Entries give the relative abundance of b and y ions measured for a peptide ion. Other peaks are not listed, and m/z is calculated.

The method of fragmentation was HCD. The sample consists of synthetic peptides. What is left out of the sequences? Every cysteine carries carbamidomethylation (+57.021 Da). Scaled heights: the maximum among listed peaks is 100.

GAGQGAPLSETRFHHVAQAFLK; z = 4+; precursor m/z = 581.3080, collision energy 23
129.066 6 b2
186.087 9 b3
314.146 8 b4
457.266 2 y8++
627.676 41 y16+++
651.355 10 y17+++
670.362 100 y18+++
677.398 3 y6
713.048 8 y19+++
732.055 36 y20+++
835.942 1 y14++
941.010 4 y16++
1005.039 1 y18++

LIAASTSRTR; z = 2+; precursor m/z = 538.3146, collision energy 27
175.119 35 y1
227.175 73 b2
298.213 33 b3
389.712 20 y7++
425.230 64 y8++
481.773 36 y9++
778.417 24 y7
849.454 100 y8
901.510 39 b9

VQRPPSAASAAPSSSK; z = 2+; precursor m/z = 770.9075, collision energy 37
147.113 18 y1
228.134 8 b2
234.145 30 y2
321.177 34 y3
384.235 39 b3
404.227 4 b8++
408.209 16 y4
447.743 15 b9++
483.262 12 b10++
505.262 98 y5
518.780 10 b11++
576.299 16 y6
579.293 5 y13++
647.336 4 y7
657.344 3 y14++
665.373 3 b6
721.373 3 y15++
734.368 5 y8
736.410 7 b7
807.447 9 b8
894.479 13 b9
965.516 35 b10
1036.553 100 b11
1060.527 5 y12
1157.580 20 y13
1220.638 7 b13
1307.670 8 b14
1313.681 4 y14
1394.702 5 b15

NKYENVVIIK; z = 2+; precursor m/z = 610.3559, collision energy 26
147.113 16 y1
243.145 33 b2
260.197 21 y2
373.281 13 y3
406.208 19 b3
424.219 6 b7++
472.349 7 y4
480.761 4 b8++
535.251 5 b4
537.303 1 b9++
553.334 25 y9++
571.418 3 y5
649.294 2 b5
685.461 11 y6
748.362 6 b6
814.503 34 y7
847.431 13 b7
960.515 20 b8
977.567 100 y8
1073.599 9 b9

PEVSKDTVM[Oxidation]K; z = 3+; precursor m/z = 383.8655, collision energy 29
147.113 38 y1
227.103 100 b2
271.153 2 b5++
294.148 57 y2
326.171 38 b3
328.666 25 b6++
369.197 15 y6++
379.190 8 b7++
393.217 29 y3
412.713 29 y7++
413.203 24 b4
462.247 24 y8++
494.264 34 y4
526.768 16 y9++
609.291 38 y5
656.325 3 b6
737.386 10 y6
824.418 34 y7